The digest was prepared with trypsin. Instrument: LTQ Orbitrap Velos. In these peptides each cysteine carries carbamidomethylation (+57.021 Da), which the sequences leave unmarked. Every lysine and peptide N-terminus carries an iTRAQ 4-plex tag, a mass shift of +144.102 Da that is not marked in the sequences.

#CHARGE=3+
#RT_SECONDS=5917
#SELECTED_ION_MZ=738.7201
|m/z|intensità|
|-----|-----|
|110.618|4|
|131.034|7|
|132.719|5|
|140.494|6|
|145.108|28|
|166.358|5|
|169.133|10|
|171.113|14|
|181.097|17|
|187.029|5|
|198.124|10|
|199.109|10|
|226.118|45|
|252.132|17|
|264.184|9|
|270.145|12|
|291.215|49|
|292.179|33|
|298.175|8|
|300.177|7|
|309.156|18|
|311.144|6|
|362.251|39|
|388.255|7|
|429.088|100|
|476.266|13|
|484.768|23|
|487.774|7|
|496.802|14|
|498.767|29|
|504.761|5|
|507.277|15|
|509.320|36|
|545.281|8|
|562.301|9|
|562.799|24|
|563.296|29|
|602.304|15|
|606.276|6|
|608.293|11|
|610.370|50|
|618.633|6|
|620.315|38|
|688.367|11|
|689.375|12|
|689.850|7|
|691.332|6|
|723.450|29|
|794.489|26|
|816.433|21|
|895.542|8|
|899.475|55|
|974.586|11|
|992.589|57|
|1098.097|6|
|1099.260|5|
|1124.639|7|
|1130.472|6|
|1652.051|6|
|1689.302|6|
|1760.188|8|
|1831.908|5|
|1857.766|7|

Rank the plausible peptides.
{"FPSSGPVT[+79.9663]PQPTALTFAK": "almost certain, 99%"}

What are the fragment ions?
145.108 -> intact tag, 171.113 -> internal-PT-CO, 181.097 -> internal-PT-H2O, 198.124 -> internal-PQ-CO, 199.109 -> internal-PT, 226.118 -> internal-PQ, 252.132 -> internal-PTA-H2O, 264.184 -> a1, 270.145 -> internal-PTA, 291.215 -> y1, 292.179 -> b1, 362.251 -> y2, 476.266 -> b3, 496.802 -> y8(2+), 509.320 -> y3, 545.281 -> b4-H2O, 563.296 -> b4, 602.304 -> b5-H2O, 610.370 -> y4, 620.315 -> b5, 723.450 -> y5, 794.489 -> y6, 816.433 -> b7, 895.542 -> y7, 899.475 -> b8-H3PO4, 974.586 -> y8-H2O, 992.589 -> y8

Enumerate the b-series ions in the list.
b1, b3, b4, b5 and b7.

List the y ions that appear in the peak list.
y1, y2, y3, y4, y5, y6, y7 and y8.

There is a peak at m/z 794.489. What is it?
m/z 794.489 is identified as y6, representing the last 6 residues (ALTFAK), charge 1+.

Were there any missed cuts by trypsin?
No.